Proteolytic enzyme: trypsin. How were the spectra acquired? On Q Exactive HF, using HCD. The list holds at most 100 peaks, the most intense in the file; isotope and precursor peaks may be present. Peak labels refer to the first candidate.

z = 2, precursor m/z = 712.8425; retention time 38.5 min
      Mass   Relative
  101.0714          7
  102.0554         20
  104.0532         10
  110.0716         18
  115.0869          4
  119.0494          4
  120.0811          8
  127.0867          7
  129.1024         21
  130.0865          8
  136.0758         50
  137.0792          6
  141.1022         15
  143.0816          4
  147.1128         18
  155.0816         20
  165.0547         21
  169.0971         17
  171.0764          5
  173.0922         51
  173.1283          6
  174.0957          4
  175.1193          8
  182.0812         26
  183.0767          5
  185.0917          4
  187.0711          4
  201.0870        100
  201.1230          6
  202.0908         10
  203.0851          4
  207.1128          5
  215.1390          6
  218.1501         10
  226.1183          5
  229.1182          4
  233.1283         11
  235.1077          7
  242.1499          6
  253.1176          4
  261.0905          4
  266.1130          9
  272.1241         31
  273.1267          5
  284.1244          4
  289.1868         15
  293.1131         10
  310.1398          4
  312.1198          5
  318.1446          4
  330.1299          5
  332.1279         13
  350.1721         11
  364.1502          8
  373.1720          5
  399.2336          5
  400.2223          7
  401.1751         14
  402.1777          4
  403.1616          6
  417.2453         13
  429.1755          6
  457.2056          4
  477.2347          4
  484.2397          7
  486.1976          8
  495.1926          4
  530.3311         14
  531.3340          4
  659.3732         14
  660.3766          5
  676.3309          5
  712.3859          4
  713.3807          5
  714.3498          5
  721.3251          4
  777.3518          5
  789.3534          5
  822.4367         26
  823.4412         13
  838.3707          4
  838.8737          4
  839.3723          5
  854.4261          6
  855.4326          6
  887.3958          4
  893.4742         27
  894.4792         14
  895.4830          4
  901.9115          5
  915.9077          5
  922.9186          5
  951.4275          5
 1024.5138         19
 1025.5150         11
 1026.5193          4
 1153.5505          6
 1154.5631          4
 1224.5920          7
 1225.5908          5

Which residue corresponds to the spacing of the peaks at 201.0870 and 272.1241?
For a gap of 71.0371, the match is alanine (A), with residue mass 71.0371.

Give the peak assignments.
- y1 +K, 147.1128
- y2 +A, 218.1501
- y3 +A, 289.1868
- y4 +Q, 417.2453
- y5 +L, 530.3311
- y6 +E, 659.3732
- y7 +Y, 822.4367
- y8 +A, 893.4742
- y9 +M, 1024.5138
- y10 +E, 1153.5505
- y11 +A, 1224.5920
- b2 +AE, 201.0870
- b3 +A, 272.1241
- y1-H2O, 129.1024
- y1-NH3, 130.0865
- y2-NH3, 201.1230
- y4-H2O, 399.2336
- y4-NH3, 400.2223
- b2-H2O, 183.0767
- a2, 173.0922
- internal AA-CO, 115.0869
- internal AA, 143.0816
- internal MA, 203.0851
- internal AY-CO, 207.1128
- internal AY, 235.1077
- internal LQ, 242.1499
- internal EM, 261.0905
- internal YE, 293.1131
- internal EAE-H2O, 312.1198
- internal EAE, 330.1299
- internal AEM, 332.1279
- internal AYE, 364.1502
- internal AEMA, 403.1616
- internal AYEL, 477.2347
- internal EMAY, 495.1926
- immonium Q, 101.0714
- immonium E, 102.0554
- immonium M, 104.0532
- immonium Y, 136.0758
- immonium Y iso1, 137.0792
- a2 iso1, 174.0957
- b2 iso1, 202.0908
- b3 iso1, 273.1267
- y5 iso1, 531.3340
- y6 iso1, 660.3766
- y7 iso1, 823.4412
- y8 iso1, 894.4792
- y8 iso2, 895.4830
- y9 iso1, 1025.5150
- y9 iso2, 1026.5193
- y10 iso1, 1154.5631
- y11 iso1, 1225.5908

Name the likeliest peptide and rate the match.
  AEAEMAYELQAAK, almost certain, 99%

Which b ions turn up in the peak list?
b2 and b3.

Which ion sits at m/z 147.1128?
At m/z 147.1128: y1, corresponding to the last residue (K), charge 1+.

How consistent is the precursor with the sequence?
The expected m/z is 712.8399, making the error +3.6 ppm.